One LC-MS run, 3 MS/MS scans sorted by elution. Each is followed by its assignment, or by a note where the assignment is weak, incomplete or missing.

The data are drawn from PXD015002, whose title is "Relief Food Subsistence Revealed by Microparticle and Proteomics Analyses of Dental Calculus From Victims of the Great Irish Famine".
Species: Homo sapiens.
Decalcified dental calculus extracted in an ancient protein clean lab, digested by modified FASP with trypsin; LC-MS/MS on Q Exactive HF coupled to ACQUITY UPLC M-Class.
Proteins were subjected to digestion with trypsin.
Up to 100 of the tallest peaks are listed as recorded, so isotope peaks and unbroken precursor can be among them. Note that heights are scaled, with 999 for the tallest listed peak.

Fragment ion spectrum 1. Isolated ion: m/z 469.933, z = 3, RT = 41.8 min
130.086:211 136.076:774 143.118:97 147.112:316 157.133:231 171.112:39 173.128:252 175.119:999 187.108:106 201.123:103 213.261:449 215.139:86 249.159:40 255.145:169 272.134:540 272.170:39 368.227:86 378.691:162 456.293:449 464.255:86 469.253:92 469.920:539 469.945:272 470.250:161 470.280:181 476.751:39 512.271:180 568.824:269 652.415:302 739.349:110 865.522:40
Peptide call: RN(deam)RN(deam)VNPVALPR
Confidence: likely
Could also be: RN(deam)RNVN(deam)PVALPR (unlikely)
Positional isomers that this scan does not fully resolve.
Peak assignments (best match):
m/z 175.119: y1
m/z 272.170: y2
m/z 456.293: y4
m/z 652.415: y6
m/z 865.522: y8
m/z 568.824: y10 2+
m/z 272.134: b2
m/z 378.691: b6 2+
m/z 476.751: b8 2+
m/z 512.271: b9 2+
m/z 255.145: y2-NH3
m/z 368.227: y3-NH3
m/z 739.349: b6-NH3
m/z 464.255: p-NH3 3+
m/z 143.118: int(VA-CO)
m/z 171.112: int(VA)

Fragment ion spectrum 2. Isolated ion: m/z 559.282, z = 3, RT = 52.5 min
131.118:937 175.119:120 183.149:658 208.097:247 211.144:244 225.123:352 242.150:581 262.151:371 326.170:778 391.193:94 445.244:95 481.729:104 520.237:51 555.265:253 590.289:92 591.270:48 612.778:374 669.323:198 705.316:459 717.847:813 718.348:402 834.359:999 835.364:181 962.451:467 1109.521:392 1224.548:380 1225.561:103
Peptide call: LQPLDFKENAEQ(deam)SR
Confidence: confident
Peak assignments:
m/z 175.119: y1
m/z 262.151: y2
m/z 391.193: y3
m/z 520.237: y4
m/z 591.270: y5
m/z 705.316: y6
m/z 834.359: y7
m/z 962.451: y8
m/z 481.729: y8 2+
m/z 1109.521: y9
m/z 555.265: y9 2+
m/z 1224.548: y10
m/z 612.778: y10 2+
m/z 669.323: y11 2+
m/z 717.847: y12 2+
m/z 242.150: b2
m/z 225.123: b2-NH3
m/z 183.149: int(PL-CO)
m/z 211.144: int(PL)
m/z 326.170: int(PLD)
m/z 718.348: y12 2+ isotope
m/z 835.364: y7 isotope
m/z 1225.561: y10 isotope

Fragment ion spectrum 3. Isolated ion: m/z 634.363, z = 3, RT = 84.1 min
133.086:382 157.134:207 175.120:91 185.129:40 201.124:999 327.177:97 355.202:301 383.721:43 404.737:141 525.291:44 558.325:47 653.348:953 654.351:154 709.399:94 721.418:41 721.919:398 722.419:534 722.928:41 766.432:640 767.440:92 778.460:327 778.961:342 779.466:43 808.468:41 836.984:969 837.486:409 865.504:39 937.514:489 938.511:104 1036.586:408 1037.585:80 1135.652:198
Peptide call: DIPQRLVN(deam)VVLGAHNVR
Confidence: likely
Could also be: DIPQ(deam)RLVNVVLGAHNVR (unlikely)
Positional isomers that this scan does not fully resolve.
Peak assignments (best match):
m/z 175.120: y1
m/z 525.291: y4
m/z 653.348: y6
m/z 327.177: y6 2+
m/z 766.432: y7
m/z 383.721: y7 2+
m/z 865.504: y8
m/z 836.984: y15 2+
m/z 558.325: y15 3+
m/z 937.514: b8
m/z 1036.586: b9
m/z 1135.652: b10
m/z 201.124: a2
m/z 709.399: int(PQRLVN(deam))
m/z 654.351: y6 isotope
m/z 767.440: y7 isotope
m/z 837.486: y15 2+ isotope
m/z 938.511: b8 isotope
m/z 1037.585: b9 isotope